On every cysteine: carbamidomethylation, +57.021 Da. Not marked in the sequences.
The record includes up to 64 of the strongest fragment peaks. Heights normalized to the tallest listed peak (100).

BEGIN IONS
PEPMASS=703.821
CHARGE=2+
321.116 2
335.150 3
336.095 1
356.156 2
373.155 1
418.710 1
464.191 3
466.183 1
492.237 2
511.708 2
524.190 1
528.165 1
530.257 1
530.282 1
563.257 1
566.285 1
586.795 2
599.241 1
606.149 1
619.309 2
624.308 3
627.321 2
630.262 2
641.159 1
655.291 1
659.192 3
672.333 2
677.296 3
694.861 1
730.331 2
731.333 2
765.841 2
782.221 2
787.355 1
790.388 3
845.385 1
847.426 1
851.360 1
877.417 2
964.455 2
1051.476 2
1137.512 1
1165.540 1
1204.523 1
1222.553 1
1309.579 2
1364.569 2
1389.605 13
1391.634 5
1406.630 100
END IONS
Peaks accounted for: 335.150 (y2); 356.156 (b4); 464.191 (y3); 563.257 (y4); 599.241 (b7-H2O); 655.291 (y12^2); 677.296 (y5); 730.331 (b8); 790.388 (y6); 877.417 (y7); 964.455 (y8); 1051.476 (y9); 1165.540 (y10); 1204.523 (y11-H2O); 1222.553 (y11); 1309.579 (y12); 1406.630 (precursor)
Rank 1: PSGNSSSLNVECR
Assignment confidence: high
PTMs: only the fixed ones
Molecular formula: C54H91N19O23S
Theoretical neutral mass: 1405.6256 Da
Explained intensity: 67%
Protein: Poly(ADP-ribose) glycohydrolase (Parg, O88622)
Position in protein: 379-391
Species: Mus musculus
Precursor neutral mass: 1405.627 Da
Order not shown by the fragments: C12-R13

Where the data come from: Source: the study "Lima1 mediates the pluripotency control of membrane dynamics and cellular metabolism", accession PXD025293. Sample: Mus musculus. The study examines the role of Lima1 in mouse embryos and pluripotent stem cells, including its control by the naive pluripotency circuit and its function in membrane blebbing and mitochondrial energetics. This proteomics dataset identifies potential Lima1 interactors by proximity-dependent biotinylation followed by enrichment of biotinylated peptides. Conditions of this sample: treatment: proximity-dependent biotinylation of Lima1 interactors; extract: anti-biotin antibody enrichment of biotinylated peptides. Proteins were proteolysed with trypsin. For these measurements the instrument was timsTOF Pro. Fragment peaks have been charge-reduced to 1+ wherever their charge could be determined.